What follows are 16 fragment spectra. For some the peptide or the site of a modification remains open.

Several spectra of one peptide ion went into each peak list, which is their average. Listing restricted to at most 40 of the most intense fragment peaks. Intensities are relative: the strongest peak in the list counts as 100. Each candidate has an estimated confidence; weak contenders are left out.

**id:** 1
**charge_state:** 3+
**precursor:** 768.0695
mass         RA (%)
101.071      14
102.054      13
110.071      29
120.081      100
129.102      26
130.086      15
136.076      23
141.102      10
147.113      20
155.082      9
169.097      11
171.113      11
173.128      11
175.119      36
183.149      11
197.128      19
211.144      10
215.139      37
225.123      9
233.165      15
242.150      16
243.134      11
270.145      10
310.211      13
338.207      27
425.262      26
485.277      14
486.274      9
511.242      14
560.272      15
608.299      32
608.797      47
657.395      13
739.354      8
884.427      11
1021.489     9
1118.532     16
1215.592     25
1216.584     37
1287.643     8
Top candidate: QVIFLSSLQAPPHEQSDHLR
Reliability: 90%
Could also be: none close
Peak identities: [(120.081, "immonium F"), (608.797, "y10(2+) iso1"), (1216.584, "y10 iso1"), (175.119, "y1"), (608.299, "y10(2+)"), (110.071, "immonium H"), (425.262, "y3"), (1215.592, "y10"), (1118.532, "y9"), (101.071, "a1"), (511.242, "y8(2+)"), (102.054, "immonium E"), (884.427, "y7"), (1021.489, "y8")]

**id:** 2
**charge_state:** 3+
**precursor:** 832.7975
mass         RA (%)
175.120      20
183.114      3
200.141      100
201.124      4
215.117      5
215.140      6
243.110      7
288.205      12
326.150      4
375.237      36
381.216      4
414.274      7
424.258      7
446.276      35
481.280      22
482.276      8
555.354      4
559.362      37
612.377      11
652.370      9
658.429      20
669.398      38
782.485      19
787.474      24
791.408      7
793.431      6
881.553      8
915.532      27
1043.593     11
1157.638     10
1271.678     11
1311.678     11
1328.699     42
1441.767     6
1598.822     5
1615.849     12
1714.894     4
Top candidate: [Carbamidomethyl]-AVITGLGIVSSIGNNQQEVLASLR
Reliability: 99%
Could also be: none close
Peak identities: [(200.141, "a2"), (1328.699, "y12"), (669.398, "b7"), (559.362, "y5"), (375.237, "y3"), (446.276, "y4"), (915.532, "y8"), (787.474, "y7"), (481.280, "b5-H2O"), (175.120, "y1"), (658.429, "y6"), (782.485, "b8"), (288.205, "y2"), (1615.849, "y15"), (1043.593, "y9"), (1271.678, "y11"), (1311.678, "y12-NH3"), (612.377, "b6"), (1157.638, "y10"), (881.553, "b9"), (482.276, "b5-H2O iso1"), (424.258, "b4-H2O"), (243.110, "int(NQ)"), (215.140, "int(IT)"), (215.117, "int(NQ-CO)"), (1598.822, "y15-NH3"), (201.124, "int(SI)"), (183.114, "int(SI-H2O)")]

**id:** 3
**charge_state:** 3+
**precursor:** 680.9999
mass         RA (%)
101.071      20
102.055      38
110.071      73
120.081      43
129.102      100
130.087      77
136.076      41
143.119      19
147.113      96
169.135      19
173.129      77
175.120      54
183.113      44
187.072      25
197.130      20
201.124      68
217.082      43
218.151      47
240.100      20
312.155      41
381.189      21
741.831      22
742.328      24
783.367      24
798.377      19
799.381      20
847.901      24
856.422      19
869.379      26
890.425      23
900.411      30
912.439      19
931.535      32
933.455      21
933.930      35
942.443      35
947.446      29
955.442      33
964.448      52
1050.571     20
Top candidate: ISELSEGQIDTLRDEVAK plus a potassium ion in place of a proton (+37.956 Da), site not determined
Reliability: 90%
Could also be: none close
Peak identities: [(129.102, "y1-H2O"), (147.113, "y1"), (173.129, "a2"), (130.087, "y1-NH3"), (201.124, "b2"), (964.448, "y17(2+)"), (218.151, "y2"), (183.113, "b2-H2O"), (217.082, "int(SE)"), (312.155, "b3-H2O"), (102.055, "immonium E"), (955.442, "y17-H2O(2+)"), (931.535, "y8"), (187.072, "int(EG)"), (847.901, "y15-NH3(2+)"), (101.071, "immonium Q"), (798.377, "b14(2+)"), (856.422, "y15(2+)"), (912.439, "b16(2+)")]

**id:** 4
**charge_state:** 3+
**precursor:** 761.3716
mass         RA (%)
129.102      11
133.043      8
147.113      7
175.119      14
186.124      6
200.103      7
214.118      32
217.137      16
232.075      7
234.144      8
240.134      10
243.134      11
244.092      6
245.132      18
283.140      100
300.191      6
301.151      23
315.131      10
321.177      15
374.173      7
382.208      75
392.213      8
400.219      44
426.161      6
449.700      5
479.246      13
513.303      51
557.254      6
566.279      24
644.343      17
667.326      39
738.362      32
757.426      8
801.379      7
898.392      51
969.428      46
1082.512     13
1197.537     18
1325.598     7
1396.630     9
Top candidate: [Carbamyl]-GLSVLMLEAQDLAC[Carbamidomethyl]ATSSASSK
Reliability: 99%
Could also be: none close
Peak identities: [(283.140, "b3-H2O"), (382.208, "b4-H2O"), (513.303, "b5"), (898.392, "y9"), (969.428, "y10"), (400.219, "b4"), (667.326, "y7"), (738.362, "y8"), (214.118, "b2"), (566.279, "y6"), (301.151, "b3"), (1197.537, "y12"), (245.132, "int(LM)"), (644.343, "b6"), (217.137, "int(LM-CO)"), (321.177, "y3"), (1082.512, "y11"), (479.246, "y5"), (243.134, "int(LE)"), (129.102, "y1-H2O"), (315.131, "int(AQD)"), (1396.630, "y14"), (392.213, "y4"), (133.043, "immonium C(cam)"), (234.144, "y2"), (757.426, "b7"), (374.173, "int(MLE)"), (232.075, "int(AC[Carbamidomethyl])"), (200.103, "int(AQ)"), (1325.598, "y13"), (147.113, "y1"), (186.124, "a2"), (244.092, "int(QD)"), (300.191, "int(LSV)"), (449.700, "y9(2+)")]

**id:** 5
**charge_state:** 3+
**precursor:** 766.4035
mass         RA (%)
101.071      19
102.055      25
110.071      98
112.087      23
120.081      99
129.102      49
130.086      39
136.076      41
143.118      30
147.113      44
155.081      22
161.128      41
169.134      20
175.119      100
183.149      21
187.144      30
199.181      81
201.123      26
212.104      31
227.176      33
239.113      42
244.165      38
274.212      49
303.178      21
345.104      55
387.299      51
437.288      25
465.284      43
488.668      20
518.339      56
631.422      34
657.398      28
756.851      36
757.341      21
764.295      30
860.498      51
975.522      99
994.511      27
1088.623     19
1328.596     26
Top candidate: IITHPNFNGNTLDNDIMLI[Methyl]K
Reliability: 99%
Could also be: none close
Peak identities: [(120.081, "immonium F"), (975.522, "y8"), (110.071, "immonium H"), (199.181, "a2"), (518.339, "y4"), (345.104, "int(DND)"), (387.299, "y3"), (860.498, "y7"), (129.102, "y1-H2O"), (274.212, "y2"), (147.113, "y1"), (465.284, "b4"), (239.113, "int(TH)"), (130.086, "y1-NH3"), (631.422, "y5"), (227.176, "b2"), (212.104, "int(PN)"), (994.511, "b9"), (437.288, "a4")]

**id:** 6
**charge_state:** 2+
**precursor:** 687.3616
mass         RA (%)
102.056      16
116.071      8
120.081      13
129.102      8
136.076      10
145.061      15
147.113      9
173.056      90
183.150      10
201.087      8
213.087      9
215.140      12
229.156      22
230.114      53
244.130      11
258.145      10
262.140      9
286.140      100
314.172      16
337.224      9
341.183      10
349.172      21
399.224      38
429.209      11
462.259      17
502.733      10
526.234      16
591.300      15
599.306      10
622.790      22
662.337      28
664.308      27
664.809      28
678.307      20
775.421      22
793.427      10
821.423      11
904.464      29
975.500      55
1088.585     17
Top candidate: [Carbamyl]-ELLAEIAELSDK
Reliability: 99%
Could also be: none close
Peak identities: [(286.140, "b2"), (173.056, "b1"), (975.500, "y9"), (399.224, "b3"), (904.464, "y8"), (662.337, "y6"), (775.421, "y7"), (349.172, "y3"), (1088.585, "y10"), (462.259, "y4"), (314.172, "int(LAE)"), (102.056, "immonium E"), (145.061, "a1"), (591.300, "y5"), (244.130, "y2-H2O"), (258.145, "a2"), (599.306, "b5"), (147.113, "y1"), (262.140, "y2"), (201.087, "int(AE)"), (129.102, "y1-H2O")]

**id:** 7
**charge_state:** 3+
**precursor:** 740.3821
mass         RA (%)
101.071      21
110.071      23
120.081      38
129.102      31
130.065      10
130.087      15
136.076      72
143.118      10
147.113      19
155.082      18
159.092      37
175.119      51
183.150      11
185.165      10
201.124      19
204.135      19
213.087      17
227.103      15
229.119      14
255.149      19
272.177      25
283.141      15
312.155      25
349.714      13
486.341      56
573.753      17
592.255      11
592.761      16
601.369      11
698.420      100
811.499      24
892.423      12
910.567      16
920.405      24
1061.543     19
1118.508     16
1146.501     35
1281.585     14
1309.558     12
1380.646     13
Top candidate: PGQSIQTGEPEYVIPDVLVR plus a sodium ion in place of a proton (+21.982 Da), site not determined
Reliability: 99%
Could also be: none close
Peak identities: [(698.420, "y6"), (136.076, "immonium Y"), (486.341, "y4"), (175.119, "y1"), (1146.501, "b11"), (312.155, "int(PDV)"), (920.405, "b9"), (811.499, "y7"), (101.071, "immonium Q"), (1061.543, "y19(2+)"), (201.124, "int(SI)"), (255.149, "a3"), (155.082, "b2"), (213.087, "int(PD)"), (1118.508, "a11"), (910.567, "y8"), (227.103, "int(PE)"), (283.141, "b3"), (1281.585, "a12"), (349.714, "y6(2+)"), (892.423, "a9"), (1309.558, "b12"), (601.369, "y5")]

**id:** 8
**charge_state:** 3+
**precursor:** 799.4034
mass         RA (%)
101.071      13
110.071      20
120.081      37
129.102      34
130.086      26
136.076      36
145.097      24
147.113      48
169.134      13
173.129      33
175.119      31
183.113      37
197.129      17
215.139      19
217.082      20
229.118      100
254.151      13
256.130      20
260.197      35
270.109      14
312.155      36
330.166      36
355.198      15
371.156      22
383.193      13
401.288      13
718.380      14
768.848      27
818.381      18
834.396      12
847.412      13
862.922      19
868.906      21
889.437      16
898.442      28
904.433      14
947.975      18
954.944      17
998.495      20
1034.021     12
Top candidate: LDTATVASLGEAIGVLEQQSDLK, carrying a potassium ion in place of a proton (+37.956 Da) at an undetermined site
Reliability: 90%
Could also be: none close
Peak identities: [(229.118, "b2"), (147.113, "y1"), (330.166, "b3"), (312.155, "b3-H2O"), (260.197, "y2"), (129.102, "y1-H2O"), (898.442, "y17(2+)"), (130.086, "y1-NH3"), (217.082, "int(DT)"), (998.495, "y19(2+)"), (862.922, "y16(2+)"), (947.975, "y18(2+)"), (889.437, "y17-H2O(2+)"), (718.380, "y6"), (847.412, "y7"), (101.071, "immonium Q"), (383.193, "b4-H2O"), (1034.021, "y20(2+)")]

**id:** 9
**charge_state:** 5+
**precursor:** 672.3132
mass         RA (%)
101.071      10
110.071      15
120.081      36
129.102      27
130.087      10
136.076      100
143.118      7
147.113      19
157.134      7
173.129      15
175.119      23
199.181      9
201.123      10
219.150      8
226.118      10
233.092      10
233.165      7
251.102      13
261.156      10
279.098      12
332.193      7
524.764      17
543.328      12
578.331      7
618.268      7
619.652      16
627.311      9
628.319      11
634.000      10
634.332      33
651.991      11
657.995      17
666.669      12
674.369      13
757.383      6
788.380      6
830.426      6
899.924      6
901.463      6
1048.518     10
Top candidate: YDANNIYLATTYSETQNM[Oxidation]TVFADHFVANK
Reliability: 90%
Could also be: none close
Peak identities: [(136.076, "immonium Y"), (120.081, "immonium F"), (129.102, "y1-H2O"), (147.113, "y1"), (524.764, "y9(2+)"), (173.129, "int(TV-CO)"), (110.071, "immonium H"), (251.102, "a2"), (279.098, "b2"), (201.123, "int(TV)"), (130.087, "y1-NH3"), (261.156, "y2"), (101.071, "immonium Q"), (1048.518, "y9"), (332.193, "y3"), (578.331, "y5")]

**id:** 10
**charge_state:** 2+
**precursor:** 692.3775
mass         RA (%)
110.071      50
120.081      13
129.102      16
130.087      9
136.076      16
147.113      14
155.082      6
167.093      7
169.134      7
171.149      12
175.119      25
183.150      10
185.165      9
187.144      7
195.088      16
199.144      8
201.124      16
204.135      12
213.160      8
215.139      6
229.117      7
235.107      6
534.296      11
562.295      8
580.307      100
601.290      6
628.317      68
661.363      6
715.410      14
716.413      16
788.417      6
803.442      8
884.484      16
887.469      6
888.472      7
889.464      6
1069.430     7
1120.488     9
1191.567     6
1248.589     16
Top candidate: VVEATPLEADALR
Reliability: 90%
Could also be: none close
Peak identities: [(175.119, "y1"), (884.484, "y8"), (171.149, "a2"), (199.144, "b2")]

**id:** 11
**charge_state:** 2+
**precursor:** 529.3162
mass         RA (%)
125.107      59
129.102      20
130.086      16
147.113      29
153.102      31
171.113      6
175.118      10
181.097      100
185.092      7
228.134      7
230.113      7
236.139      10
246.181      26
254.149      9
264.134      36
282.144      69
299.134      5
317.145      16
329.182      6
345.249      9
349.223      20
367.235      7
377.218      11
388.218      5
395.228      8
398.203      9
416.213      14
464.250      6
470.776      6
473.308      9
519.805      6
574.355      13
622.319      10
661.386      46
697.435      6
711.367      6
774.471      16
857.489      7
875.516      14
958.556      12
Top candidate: [Methyl]-PATLSTGAVVK
Reliability: 99%
Could also be: none close
Peak identities: [(661.386, "y7"), (147.113, "y1"), (246.181, "y2"), (129.102, "y1-H2O"), (317.145, "int(STGA)"), (130.086, "y1-NH3"), (774.471, "y8"), (875.516, "y9"), (574.355, "y6"), (473.308, "y5"), (345.249, "y3"), (228.134, "int(GAV)"), (230.113, "int(TGA)"), (329.182, "int(TGAV)")]

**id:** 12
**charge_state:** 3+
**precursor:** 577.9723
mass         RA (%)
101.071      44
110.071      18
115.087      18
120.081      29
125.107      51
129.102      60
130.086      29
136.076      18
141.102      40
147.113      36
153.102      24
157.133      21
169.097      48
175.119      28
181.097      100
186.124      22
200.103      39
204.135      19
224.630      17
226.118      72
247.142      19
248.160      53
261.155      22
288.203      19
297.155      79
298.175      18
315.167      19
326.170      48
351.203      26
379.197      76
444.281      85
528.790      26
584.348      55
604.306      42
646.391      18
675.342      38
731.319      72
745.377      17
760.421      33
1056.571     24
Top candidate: [Carbamyl]-PAPAPQAPAQNTTPVTK
Reliability: 90%
Could also be: none close
Peak identities: [(444.281, "y4"), (297.155, "int(APQ)"), (129.102, "y1-H2O"), (248.160, "y2"), (101.071, "immonium Q"), (147.113, "y1"), (760.421, "y7"), (130.086, "y1-NH3"), (528.790, "y10(2+)"), (1056.571, "y10"), (298.175, "int(TPV)")]

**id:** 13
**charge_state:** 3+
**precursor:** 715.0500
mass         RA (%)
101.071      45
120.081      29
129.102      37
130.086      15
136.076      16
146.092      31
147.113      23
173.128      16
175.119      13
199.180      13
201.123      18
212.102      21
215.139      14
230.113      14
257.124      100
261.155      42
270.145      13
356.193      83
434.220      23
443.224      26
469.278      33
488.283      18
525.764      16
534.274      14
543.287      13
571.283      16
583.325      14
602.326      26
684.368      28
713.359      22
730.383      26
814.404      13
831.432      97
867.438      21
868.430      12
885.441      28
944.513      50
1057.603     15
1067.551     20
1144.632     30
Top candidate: [Carboxymethyl]-AQVINTNSLSLITQNNINK
Reliability: 99%
Could also be: none close
Peak identities: [(831.432, "y7"), (944.513, "y8"), (101.071, "immonium Q"), (261.155, "y2"), (129.102, "y1-H2O"), (1144.632, "y10"), (602.326, "y5"), (730.383, "y6"), (443.224, "int(INTN)"), (147.113, "y1"), (713.359, "y6-NH3"), (488.283, "y4"), (1057.603, "y9"), (130.086, "y1-NH3"), (230.113, "a2"), (814.404, "y7-NH3")]

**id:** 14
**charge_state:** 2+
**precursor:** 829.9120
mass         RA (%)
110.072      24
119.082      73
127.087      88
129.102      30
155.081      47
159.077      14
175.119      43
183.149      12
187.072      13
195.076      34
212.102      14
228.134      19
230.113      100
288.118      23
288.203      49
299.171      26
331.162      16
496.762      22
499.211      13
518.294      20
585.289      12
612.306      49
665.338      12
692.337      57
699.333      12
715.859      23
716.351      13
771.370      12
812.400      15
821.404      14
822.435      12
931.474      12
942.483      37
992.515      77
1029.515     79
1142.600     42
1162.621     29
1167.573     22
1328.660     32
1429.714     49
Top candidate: TQTGELSIHC[Propionamide]TELR
Reliability: 99%
Could also be: none close
Peak identities: [(230.113, "b2"), (1029.515, "y8"), (692.337, "y5"), (288.203, "y2"), (1429.714, "y12"), (175.119, "y1"), (1142.600, "y9"), (942.483, "y7"), (1328.660, "y11"), (110.072, "immonium H"), (288.118, "int(TGE)"), (518.294, "y4"), (331.162, "b3"), (821.404, "precursor-NH3(2+)"), (212.102, "b2-H2O"), (159.077, "int(TG)"), (187.072, "int(GE)"), (499.211, "b5-H2O"), (699.333, "b7-H2O")]

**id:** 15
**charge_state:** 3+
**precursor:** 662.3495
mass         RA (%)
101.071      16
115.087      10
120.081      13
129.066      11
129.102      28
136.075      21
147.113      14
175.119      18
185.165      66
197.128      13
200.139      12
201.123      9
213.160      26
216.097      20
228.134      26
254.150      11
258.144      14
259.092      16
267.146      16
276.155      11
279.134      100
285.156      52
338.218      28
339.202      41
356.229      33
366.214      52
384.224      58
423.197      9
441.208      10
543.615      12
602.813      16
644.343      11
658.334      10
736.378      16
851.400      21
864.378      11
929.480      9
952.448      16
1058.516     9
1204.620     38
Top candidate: VLSGPQAQPAGDKAEFIEK
Reliability: 80%
Could also be: VLSGPQAQPAGDKGE[Methyl]FIEK, 10%
Peak identities (first sequence): [(185.165, "a2"), (339.202, "b4-H2O"), (1204.620, "y11"), (129.102, "y1-H2O"), (213.160, "b2"), (101.071, "immonium Q"), (602.813, "y11(2+)"), (147.113, "y1"), (258.144, "y2-H2O"), (120.081, "immonium F"), (276.155, "y2"), (658.334, "y12-NH3(2+)")]

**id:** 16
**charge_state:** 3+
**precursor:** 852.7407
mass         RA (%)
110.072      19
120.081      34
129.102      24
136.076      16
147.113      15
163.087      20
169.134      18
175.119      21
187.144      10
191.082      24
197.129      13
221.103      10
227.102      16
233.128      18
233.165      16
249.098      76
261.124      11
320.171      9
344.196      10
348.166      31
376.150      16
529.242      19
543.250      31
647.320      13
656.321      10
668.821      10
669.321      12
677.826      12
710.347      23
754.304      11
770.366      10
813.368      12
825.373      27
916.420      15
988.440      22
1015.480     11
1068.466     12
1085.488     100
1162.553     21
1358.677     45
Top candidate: [Carbamyl]-FIM[Oxidation]DKHPEITTVPYDSYQNAK
Reliability: 85%
Could also be: anything else, 15%
Peak identities: [(1085.488, "y9"), (120.081, "immonium F"), (543.250, "y9(2+)"), (825.373, "y7"), (191.082, "b1"), (129.102, "y1-H2O"), (710.347, "y6"), (988.440, "y8"), (163.087, "a1"), (110.072, "immonium H"), (529.242, "b8(2+)"), (169.134, "int(VP-CO)"), (233.128, "int(IM[Oxidation]-CO)"), (376.150, "int(IM[Oxidation]D)"), (136.076, "immonium Y"), (227.102, "int(PE)"), (147.113, "y1"), (197.129, "int(VP)"), (813.368, "b6-H2O"), (677.826, "b11-H2O(2+)"), (1068.466, "y9-NH3"), (754.304, "int(PYDSYQ)"), (261.124, "int(IM[Oxidation])")]

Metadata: The sample was obtained from Escherichia coli. Precursor fragmentation: HCD.